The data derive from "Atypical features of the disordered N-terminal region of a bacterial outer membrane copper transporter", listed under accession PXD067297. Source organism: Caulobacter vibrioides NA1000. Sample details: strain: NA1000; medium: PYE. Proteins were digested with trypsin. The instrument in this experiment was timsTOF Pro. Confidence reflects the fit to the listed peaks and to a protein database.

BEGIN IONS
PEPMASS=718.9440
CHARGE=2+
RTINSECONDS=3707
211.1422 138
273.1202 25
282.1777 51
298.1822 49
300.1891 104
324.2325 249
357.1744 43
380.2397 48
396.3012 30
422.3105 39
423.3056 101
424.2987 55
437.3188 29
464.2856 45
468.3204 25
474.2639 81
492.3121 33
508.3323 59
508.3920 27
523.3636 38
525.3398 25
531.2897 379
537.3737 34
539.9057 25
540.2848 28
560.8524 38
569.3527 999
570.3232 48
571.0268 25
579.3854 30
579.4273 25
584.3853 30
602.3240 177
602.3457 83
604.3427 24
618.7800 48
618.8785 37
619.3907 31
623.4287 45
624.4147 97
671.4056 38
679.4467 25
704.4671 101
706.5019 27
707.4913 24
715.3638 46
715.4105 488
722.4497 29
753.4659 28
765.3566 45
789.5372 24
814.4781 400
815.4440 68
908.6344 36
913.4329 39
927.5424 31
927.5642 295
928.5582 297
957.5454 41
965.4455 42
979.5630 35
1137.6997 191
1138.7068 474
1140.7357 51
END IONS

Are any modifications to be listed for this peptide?
No reportable modification.

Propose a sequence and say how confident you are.
  VTVPILVLAGALDR (near certain, 99%)

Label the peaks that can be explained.
- 211.14: int. PI
- 273.12: y_2-NH3
- 282.18: b_3-H2O
- 300.19: b_3
- 357.17: int. GALD
- 464.29: y_9 2+
- 474.26: y_4
- 492.31: b_5-H2O
- 531.29: y_5
- 569.35: y_11 2+
- 602.32: y_6
- 618.88: y_12 2+
- 704.47: b_7-H2O
- 715.41: y_7
- 814.48: y_8
- 927.56: y_9
- 1137.70: y_11

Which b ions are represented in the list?
b3.

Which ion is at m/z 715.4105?
That's y_7 at m/z 715.4105, in other words the last 7 residues (LAGALDR), charge 1+.

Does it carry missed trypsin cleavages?
Missed cleavages: none.